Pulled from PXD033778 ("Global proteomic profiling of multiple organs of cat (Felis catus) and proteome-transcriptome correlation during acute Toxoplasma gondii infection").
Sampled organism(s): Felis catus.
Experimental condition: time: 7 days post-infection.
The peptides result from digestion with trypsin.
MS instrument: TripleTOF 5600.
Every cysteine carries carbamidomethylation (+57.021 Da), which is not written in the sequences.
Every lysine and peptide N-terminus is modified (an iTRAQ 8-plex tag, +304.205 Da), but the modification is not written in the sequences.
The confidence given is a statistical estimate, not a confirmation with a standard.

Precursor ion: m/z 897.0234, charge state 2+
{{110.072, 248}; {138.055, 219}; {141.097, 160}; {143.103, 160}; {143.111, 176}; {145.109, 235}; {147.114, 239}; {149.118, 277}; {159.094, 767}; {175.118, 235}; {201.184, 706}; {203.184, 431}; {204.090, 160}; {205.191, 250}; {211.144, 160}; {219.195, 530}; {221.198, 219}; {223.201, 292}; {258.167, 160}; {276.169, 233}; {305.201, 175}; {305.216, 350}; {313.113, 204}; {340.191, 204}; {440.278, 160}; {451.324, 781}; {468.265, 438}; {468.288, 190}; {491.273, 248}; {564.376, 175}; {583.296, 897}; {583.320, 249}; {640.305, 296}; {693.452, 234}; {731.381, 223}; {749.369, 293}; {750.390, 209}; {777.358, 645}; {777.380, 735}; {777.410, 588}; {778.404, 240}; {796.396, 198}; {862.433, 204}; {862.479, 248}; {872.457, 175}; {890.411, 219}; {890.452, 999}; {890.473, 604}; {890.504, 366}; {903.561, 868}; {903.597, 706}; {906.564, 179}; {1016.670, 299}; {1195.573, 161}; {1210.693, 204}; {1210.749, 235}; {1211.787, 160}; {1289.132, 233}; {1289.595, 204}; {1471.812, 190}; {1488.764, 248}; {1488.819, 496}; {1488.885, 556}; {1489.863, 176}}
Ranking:
1) YDGHLPIEIK [secure, 99%]
Formula: C69[13C]14H133N19[15N]2O22 | Intensity explained: 28% | Bonds covered: 5 of 9 | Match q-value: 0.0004 | Protein match: Nicotinamide phosphoribosyltransferase (NAMPT, A0ABI7XB65) | Location: 133-142 | Taxon: Felis catus | Precursor neutral mass: 1792.032 Da | Order not shown by the fragments: Y1-D2, G3-H4, P6-I7, E8-I9
Explained peaks:
m/z 583.30: b2
m/z 451.32: y1
m/z 777.38: b4
m/z 903.60: y5
m/z 890.47: b5
m/z 305.22: cleaved tag
m/z 1016.67: y6
m/z 110.07: imm. H
m/z 862.48: a5
m/z 1210.75: y8
m/z 693.45: y3
m/z 340.19: int PIE
m/z 872.46: b5-H2O
m/z 440.28: a1